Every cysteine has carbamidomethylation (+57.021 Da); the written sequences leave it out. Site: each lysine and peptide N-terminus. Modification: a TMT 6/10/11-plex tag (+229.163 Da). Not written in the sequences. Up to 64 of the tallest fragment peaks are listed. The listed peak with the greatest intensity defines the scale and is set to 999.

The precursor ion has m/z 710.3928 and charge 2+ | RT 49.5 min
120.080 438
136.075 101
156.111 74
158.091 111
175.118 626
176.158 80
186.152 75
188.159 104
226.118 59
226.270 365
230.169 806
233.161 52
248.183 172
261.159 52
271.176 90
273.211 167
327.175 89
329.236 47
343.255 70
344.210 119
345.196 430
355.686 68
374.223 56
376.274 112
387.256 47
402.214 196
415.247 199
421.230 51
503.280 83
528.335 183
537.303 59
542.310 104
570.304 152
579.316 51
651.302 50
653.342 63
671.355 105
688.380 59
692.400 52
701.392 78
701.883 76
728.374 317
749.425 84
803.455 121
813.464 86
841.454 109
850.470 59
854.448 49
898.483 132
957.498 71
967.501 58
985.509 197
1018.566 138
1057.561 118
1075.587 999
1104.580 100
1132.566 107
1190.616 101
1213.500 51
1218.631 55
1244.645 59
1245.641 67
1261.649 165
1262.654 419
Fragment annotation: immonium F (120.080) | y1-17 (158.091) | y1 (175.118) | int GPA (226.118) | cleaved tag (230.169) | int FL-28 (233.161) | int FL (261.159) | y2-17 (271.176) | b1 (345.196) | a2 (374.223) | b2 (402.214) | a4 (542.310) | b4 (570.304) | y5 (579.316) | b5-18 (653.342) | b5 (671.355) | y6 (692.400) | p-18^2 (701.392) | p-17^2 (701.883) | b6 (728.374) | y7 (749.425) | a7 (813.464) | b7 (841.454) | y8 (850.470) | b8 (898.483) | b9-18 (967.501) | b9 (985.509) | y10 (1018.566) | y11-18 (1057.561) | y11 (1075.587) | a10 (1104.580) | b10 (1132.566) | b11 (1245.641)
Sequence: DGPATGLGSFLR, 99%
Modifications: only the fixed ones
Chemical formula: C60[13C]4H103N16[15N]O19
Bonds covered: 10 of 11
Precursor neutral mass: 1418.771 Da

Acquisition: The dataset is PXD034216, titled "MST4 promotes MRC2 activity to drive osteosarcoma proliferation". organism=Homo sapiens. Experimental condition: strain: SaOS-2; material: osteosarcoma cells; tmt mix: MST4 overexpression and empty vector control, three replicates each. The digestion used trypsin. The mass spectrometer used was Orbitrap Fusion, with HCD as the fragmentation method.